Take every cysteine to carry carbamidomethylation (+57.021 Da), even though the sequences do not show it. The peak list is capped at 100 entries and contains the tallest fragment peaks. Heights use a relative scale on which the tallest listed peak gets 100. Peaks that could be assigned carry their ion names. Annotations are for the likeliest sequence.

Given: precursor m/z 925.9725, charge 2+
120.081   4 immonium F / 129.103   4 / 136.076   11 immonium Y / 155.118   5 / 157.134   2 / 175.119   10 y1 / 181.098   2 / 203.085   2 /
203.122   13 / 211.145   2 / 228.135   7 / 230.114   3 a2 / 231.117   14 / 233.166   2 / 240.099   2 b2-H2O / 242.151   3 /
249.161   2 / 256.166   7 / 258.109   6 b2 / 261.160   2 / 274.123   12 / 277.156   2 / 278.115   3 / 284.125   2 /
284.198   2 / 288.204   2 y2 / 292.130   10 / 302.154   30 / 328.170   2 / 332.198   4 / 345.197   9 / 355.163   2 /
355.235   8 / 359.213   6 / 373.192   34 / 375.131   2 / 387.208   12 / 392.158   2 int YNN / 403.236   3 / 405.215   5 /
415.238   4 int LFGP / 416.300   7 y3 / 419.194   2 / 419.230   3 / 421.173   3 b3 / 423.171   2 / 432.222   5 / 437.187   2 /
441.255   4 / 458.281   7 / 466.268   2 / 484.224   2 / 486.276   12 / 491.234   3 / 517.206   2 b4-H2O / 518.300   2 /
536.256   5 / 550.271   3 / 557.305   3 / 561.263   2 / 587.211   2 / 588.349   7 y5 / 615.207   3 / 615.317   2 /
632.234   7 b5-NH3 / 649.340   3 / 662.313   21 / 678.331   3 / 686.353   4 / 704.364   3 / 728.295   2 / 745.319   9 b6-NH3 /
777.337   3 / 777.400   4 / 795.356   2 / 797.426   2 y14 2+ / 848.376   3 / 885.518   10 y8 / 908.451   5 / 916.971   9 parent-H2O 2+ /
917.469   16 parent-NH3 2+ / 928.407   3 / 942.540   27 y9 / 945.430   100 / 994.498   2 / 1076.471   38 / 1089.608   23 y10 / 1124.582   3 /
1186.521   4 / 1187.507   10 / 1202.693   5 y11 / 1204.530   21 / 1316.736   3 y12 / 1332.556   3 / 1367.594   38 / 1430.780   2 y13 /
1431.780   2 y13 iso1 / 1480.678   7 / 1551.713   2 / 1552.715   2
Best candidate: QEYNNLFGPTVGDKIR
How sure: firm
Modifications: none
Formula: C82H127N23O26
Monoisotopic mass: 1849.9323 Da
Matched intensity: 24%
Bonds covered: 11 of 15
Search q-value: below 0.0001
Observed mass: 1849.930 Da

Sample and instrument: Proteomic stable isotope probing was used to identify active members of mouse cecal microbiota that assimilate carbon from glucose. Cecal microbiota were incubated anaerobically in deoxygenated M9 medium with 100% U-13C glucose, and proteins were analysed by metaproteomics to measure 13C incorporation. The sample: organism: mouse cecal microbiota; treatment: 100% U-13C glucose labelling; medium: deoxygenated M9 medium with 0.3 g/L sodium thioglycolate; setting: anaerobic incubation. Proteolysis was carried out with trypsin. Instrument and fragmentation method: Orbitrap Fusion Lumos, HCD.